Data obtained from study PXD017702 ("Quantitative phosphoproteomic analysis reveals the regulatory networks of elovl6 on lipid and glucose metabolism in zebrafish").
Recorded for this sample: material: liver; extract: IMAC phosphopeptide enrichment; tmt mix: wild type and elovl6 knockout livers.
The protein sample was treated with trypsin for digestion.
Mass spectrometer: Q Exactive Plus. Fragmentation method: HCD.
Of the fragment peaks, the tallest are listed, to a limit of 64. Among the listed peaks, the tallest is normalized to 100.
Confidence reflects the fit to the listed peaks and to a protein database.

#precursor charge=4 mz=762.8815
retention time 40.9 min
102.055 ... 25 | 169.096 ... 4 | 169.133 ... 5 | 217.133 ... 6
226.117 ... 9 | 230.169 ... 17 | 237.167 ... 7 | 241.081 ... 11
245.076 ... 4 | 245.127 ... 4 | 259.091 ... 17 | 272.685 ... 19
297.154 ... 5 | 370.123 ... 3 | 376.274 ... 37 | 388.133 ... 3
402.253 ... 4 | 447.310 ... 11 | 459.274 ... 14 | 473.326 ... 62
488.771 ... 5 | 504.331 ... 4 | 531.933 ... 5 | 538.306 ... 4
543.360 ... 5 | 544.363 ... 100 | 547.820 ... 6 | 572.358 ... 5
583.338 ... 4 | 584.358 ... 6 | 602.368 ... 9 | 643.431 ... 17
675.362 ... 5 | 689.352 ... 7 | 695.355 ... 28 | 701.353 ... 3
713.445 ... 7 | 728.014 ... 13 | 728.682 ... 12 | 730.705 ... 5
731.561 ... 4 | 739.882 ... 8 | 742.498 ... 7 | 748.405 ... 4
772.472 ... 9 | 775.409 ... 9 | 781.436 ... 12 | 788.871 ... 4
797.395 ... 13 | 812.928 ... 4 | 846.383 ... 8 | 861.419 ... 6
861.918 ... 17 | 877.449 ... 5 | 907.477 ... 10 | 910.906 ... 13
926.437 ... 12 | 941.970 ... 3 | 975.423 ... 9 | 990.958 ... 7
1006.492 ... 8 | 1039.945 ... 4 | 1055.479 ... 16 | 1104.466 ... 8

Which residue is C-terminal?
Lysine [K].

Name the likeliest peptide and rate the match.
(tmt)-K(tmt)LS(ph)VQAS(ph)DEDEEEEVVVPAK(tmt) - almost certain, 99%

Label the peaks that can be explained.
102.055 = immonium E; 169.096 = internal-PA; 230.169 = cleaved tag; 241.081 = internal-EE-H2O; 245.076 = internal-DE; 259.091 = internal-EE; 272.685 = y3^2+; 370.123 = internal-EEE-H2O; 376.274 = y1; 388.133 = internal-EEE; 447.310 = y2; 544.363 = y3; 547.820 = b5^2+; 583.338 = b6^2+; 643.431 = y4; 675.362 = b8-H3PO4^2+; 739.882 = b9-H3PO4^2+; 742.498 = y5; 788.871 = b9^2+; 797.395 = b10-H3PO4^2+; 846.383 = b10^2+; 861.918 = b11-H3PO4^2+; 910.906 = b11^2+; 926.437 = b12-H3PO4^2+; 975.423 = b12^2+; 990.958 = b13-H3PO4^2+; 1039.945 = b13^2+; 1055.479 = b14-H3PO4^2+; 1104.466 = b14^2+

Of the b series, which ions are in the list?
b5, b6, b9, b10, b11, b12, b13 and b14.

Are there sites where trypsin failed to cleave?
No cut occurred after K1, so the count is 1.

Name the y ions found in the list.
y1, y2, y3, y4 and y5.